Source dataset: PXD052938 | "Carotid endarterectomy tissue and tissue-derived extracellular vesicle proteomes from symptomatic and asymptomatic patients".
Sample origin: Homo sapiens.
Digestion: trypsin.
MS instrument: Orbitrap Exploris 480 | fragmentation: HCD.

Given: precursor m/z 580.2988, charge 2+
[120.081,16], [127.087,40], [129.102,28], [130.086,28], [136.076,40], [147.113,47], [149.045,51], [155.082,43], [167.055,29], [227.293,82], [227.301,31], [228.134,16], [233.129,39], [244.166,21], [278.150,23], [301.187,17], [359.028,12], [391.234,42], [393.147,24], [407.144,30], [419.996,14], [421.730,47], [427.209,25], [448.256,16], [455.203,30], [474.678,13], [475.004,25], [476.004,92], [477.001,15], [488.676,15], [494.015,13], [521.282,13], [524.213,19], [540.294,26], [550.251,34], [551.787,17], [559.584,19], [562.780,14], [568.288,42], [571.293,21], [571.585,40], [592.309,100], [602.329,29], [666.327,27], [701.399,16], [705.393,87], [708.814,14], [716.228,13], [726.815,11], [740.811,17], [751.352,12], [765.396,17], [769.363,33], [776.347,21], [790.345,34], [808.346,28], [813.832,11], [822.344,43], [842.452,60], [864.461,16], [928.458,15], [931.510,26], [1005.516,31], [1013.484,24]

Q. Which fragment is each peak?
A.
| m/z | ion |
|---|---|
| 120.08 | imm(F) |
| 127.09 | a2 |
| 129.10 | y1-H2O |
| 130.09 | y1-NH3 |
| 136.08 | imm(Y) |
| 147.11 | y1 |
| 155.08 | b2 |
| 228.13 | internal IGG |
| 391.23 | y3 |
| 421.73 | y8++ |
| 427.21 | a4 |
| 455.20 | b4 |
| 540.29 | a5 |
| 551.79 | y10++ |
| 568.29 | b5 |
| 571.29 | precursor-H2O++ |
| 592.31 | y6 |
| 705.39 | y7 |
| 751.35 | b8-H2O |
| 769.36 | b8 |
| 842.45 | y8 |
| 1005.52 | y9 |
| 1013.48 | b10 |

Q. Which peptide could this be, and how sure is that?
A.
- GPYHIGGSPFK [0.99]

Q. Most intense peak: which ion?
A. The annotation at m/z 592.309 is y6, which stands for the last 6 residues (GGSPFK), charge 1+.

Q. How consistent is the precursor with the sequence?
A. That is an error of +0.7 ppm, since the calculated m/z is 580.2984.